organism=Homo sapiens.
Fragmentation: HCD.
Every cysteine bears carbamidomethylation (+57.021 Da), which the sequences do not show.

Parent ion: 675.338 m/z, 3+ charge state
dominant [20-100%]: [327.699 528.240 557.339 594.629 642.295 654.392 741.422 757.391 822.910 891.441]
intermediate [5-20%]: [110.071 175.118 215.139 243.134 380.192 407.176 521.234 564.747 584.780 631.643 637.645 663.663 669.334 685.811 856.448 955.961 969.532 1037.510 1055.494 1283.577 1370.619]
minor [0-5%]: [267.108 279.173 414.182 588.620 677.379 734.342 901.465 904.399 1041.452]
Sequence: LEHMCRLDIDSPPITAR - 0.99
Modifications: only the fixed ones
Chemical formula: C85H142N26O27S2
Theoretical neutral mass: 2022.9979 Da
Intensity explained: 90%
Protein's organism: Homo sapiens
Neutral mass: 2022.992 Da
Fragment annotation:
y1: 175.118
y5: 557.339
y5++: 279.173
y6: 654.392
y6++: 327.699
y7: 741.422
y8: 856.448
y9: 969.532
y12++: 677.379
y13++: 757.391
y14++: 822.910
y15++: 891.441
y15+++: 594.629
y16++: 955.961
y16+++: 637.645
b2: 243.134
b3: 380.192
b6++: 414.182
b8++: 528.240
b9++: 584.780
b10: 1283.577
b10++: 642.295
b11: 1370.619
b11++: 685.811
b12++: 734.342
a2: 215.139
parent-H2O+++: 669.334
int(EH): 267.108
Imm-H: 110.071